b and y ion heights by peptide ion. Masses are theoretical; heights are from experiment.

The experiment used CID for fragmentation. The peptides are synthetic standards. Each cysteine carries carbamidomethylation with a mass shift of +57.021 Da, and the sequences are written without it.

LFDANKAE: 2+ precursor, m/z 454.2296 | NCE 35
148.06 4 y1
219.10 2 y2
261.16 33 b2
347.19 2 y3
376.19 10 b3
380.70 3 b7^2
397.69 3 y7^2
447.22 3 b4
461.24 4 y4
532.27 12 y5
561.27 1 b5
647.30 100 y6
689.36 3 b6
760.40 10 b7
794.37 6 y7

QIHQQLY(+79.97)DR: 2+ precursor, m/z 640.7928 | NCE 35
242.15 1 b2
254.14 1 b4^2
290.15 6 y2
379.21 11 b3
451.69 1 y6^2
507.27 6 b4
520.22 100 y7^2
533.18 21 y3
553.74 2 b8^2
576.76 16 y8^2
646.26 11 y4
748.41 5 b6
774.32 12 y5
902.38 9 y6
991.44 6 b7
1039.44 19 y7
1106.47 4 b8

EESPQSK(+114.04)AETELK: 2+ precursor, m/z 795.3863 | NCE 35
260.20 7 y2
346.12 1 b3
389.24 4 y3
490.29 15 y4
601.27 2 b10^2
619.33 11 y5
622.83 100 y10^2
658.27 4 b6
665.79 1 b11^2
666.34 69 y11^2
690.37 25 y6
722.33 6 b12^2
730.86 6 y12^2
900.41 4 b7
932.50 8 y7
971.44 3 b8
1019.54 17 y8
1100.49 3 b9
1147.60 2 y9
1201.53 1 b10
1244.65 7 y10
1330.58 4 b11
1331.68 3 y11
1443.66 3 b12

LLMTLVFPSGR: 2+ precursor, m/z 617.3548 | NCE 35
227.18 6 b2
319.17 1 y3
358.22 2 b3
416.23 56 y4
459.26 8 b4
504.27 14 y9^2
560.81 1 y10^2
563.29 93 y5
572.35 46 b5
662.36 100 y6
671.42 44 b6
775.45 16 y7
818.48 31 b7
876.49 19 y8
915.54 2 b8
1007.53 17 y9

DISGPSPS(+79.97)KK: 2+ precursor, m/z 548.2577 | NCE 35
229.12 8 b2
275.21 9 y2
316.15 4 b3
373.17 2 b4
390.69 2 y7^2
434.20 24 y8^2
442.21 16 y3
470.22 4 b5
475.20 1 b9^2
490.74 100 y9^2
539.26 92 y4
557.26 2 b6
626.29 2 y5
723.34 11 y6
780.37 8 y7
821.31 5 b8
867.40 7 y8
949.40 4 b9

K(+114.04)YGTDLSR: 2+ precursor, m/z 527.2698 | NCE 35
175.12 2 y1
262.15 5 y2
375.24 17 y3
406.21 27 b2
463.23 5 b3
490.26 9 y4
564.28 2 b4
591.31 7 y5
648.33 100 y6
679.30 9 b5
792.39 3 b6
811.39 13 y7
879.42 2 b7

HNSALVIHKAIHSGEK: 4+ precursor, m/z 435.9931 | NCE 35
147.11 7 y1
205.59 2 b4^2
247.80 2 y7^3
252.11 12 b2
262.13 3 b5^2
276.16 2 y2
279.14 7 y5^2
291.50 2 b8^3
311.67 7 b6^2
333.18 7 y3
334.19 1 b9^3
336.19 24 y9^3
339.14 3 b3
357.87 6 b10^3
368.21 9 b7^2
371.20 7 y7^2
373.88 32 y10^3
395.57 3 b11^3
406.90 25 y11^3
410.18 31 b4
420.21 45 y4
444.60 3 y12^3
468.28 7 y13^3
470.27 11 b13^3
489.27 4 b14^3
497.29 18 y14^3
500.79 6 b9^2
503.78 70 y9^2
523.26 73 b5
532.29 100 b15^3
535.30 8 y15^3
536.31 21 b10^2
557.27 10 y5
560.32 85 y10^2
592.85 9 b11^2
609.85 47 y11^2
622.33 46 b6
661.38 3 b12^2
666.39 7 y12^2
670.35 6 y6
701.91 13 y13^2
735.41 14 b7
741.39 14 y7
869.48 8 y8

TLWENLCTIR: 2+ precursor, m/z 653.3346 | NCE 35
215.14 4 b2
288.20 3 y2
389.25 10 y3
401.22 5 b3
530.26 5 b4
546.27 100 y8^2
549.28 25 y4
602.81 2 y9^2
644.30 12 b5
662.37 8 y5
757.39 7 b6
776.41 23 y6
905.45 22 y7
917.42 3 b7
1091.53 27 y8
1131.55 3 b9

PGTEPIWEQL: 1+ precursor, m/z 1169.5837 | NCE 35
385.17 9 b4
482.22 1 b5
575.28 9 y4
595.31 22 b6
688.37 2 y5
781.39 33 b7
785.42 100 y6
910.43 60 b8
914.46 3 y7
1038.49 56 b9

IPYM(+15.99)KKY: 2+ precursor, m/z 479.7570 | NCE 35
182.08 3 y1
211.14 4 b2
310.18 4 y2
374.69 9 y5^2
389.22 24 b6^2
423.21 100 y6^2
438.27 1 y3
521.24 1 b4
585.31 3 y4
649.34 4 b5
748.37 11 y5
777.43 3 b6
845.42 11 y6

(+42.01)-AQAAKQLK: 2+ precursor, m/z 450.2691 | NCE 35
147.11 19 y1
242.11 30 b2
256.64 4 b5^2
258.68 3 y4^2
260.20 5 y2
294.20 2 y5^2
313.15 23 b3
320.67 5 b6^2
329.72 16 y6^2
377.22 11 b7^2
384.19 16 b4
388.26 15 y3
393.75 100 y7^2
512.28 12 b5
516.35 28 y4
587.39 47 y5
640.34 28 b6
658.42 38 y6
753.43 18 b7
786.48 12 y7

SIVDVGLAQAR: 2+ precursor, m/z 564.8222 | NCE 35
175.12 2 y1
201.12 14 b2
246.16 11 y2
300.19 7 b3
357.72 2 y7^2
374.21 31 y3
415.22 12 b4
445.25 43 y4
464.76 34 y9^2
514.29 42 b5
558.34 13 y5
571.31 1 b6
615.36 100 y6
684.39 28 b7
714.43 16 y7
755.43 23 b8
829.45 29 y8
883.49 14 b9
928.52 38 y9
954.53 7 b10

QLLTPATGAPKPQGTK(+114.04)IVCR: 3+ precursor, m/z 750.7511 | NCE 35
355.23 2 b3
456.28 3 b4
586.81 7 y9^2
650.86 1 y10^2
699.39 11 y11^2
734.91 2 y12^2
763.42 12 y13^2
789.44 1 y5
813.94 10 y14^2
849.46 3 y15^2
897.99 100 y16^2
947.51 1 y7
948.51 13 y17^2
1005.05 14 y18^2
1061.59 1 y19^2
1172.62 2 y9

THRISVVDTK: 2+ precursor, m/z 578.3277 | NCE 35
239.11 2 b2
248.16 42 y2
363.19 6 y3
381.22 1 y7^2
395.21 3 b3
454.75 5 b8^2
459.27 2 y8^2
462.26 4 y4
505.27 6 b9^2
508.30 4 b4
527.80 2 y9^2
561.32 28 y5
595.33 2 b5
648.36 2 y6
694.40 9 b6
761.44 4 y7
793.47 12 b7
908.49 100 b8
917.54 3 y8
1009.54 11 b9